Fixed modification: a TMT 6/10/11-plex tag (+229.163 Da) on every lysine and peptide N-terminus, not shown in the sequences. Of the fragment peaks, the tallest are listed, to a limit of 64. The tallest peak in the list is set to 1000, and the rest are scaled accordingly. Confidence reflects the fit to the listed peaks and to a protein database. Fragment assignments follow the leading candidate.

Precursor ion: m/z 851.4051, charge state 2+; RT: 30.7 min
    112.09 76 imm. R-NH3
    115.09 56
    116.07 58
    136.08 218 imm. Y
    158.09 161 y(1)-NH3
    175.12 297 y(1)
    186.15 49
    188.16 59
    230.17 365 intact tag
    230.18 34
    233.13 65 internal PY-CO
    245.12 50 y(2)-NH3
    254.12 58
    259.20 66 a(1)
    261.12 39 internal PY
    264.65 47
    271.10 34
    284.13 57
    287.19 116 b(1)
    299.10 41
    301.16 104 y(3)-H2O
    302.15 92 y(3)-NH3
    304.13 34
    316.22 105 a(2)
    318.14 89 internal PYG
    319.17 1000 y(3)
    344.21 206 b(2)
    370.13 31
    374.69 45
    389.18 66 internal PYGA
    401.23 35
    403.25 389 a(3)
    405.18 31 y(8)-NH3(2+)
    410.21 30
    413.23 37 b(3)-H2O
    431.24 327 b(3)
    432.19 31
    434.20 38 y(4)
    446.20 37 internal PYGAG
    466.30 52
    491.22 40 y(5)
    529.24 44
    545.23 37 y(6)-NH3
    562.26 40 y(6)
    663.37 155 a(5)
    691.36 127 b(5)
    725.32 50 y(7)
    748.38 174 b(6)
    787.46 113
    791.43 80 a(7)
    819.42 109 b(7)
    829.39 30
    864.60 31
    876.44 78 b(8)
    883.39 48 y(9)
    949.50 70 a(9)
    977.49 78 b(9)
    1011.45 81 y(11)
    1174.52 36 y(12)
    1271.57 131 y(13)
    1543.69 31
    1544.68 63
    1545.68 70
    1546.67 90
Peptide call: GGSPYGAGTYAGDGSR (prob. 0.99)
Mods: only the fixed ones
Molecular formula: C69[13C]4H109N20[15N]O26
Mass error: -0.0 ppm
Bonds covered: 14 of 15
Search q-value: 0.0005
Residues the ladder does not order: G14-S15

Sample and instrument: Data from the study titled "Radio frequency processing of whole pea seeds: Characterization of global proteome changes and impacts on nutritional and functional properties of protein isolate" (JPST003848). Species of origin: Lathyrus oleraceus subsp. oleraceus. Conditions of this sample: material: seed protein isolate. For digestion, trypsin was used. Note that the data were acquired on Q Exactive with HCD fragmentation.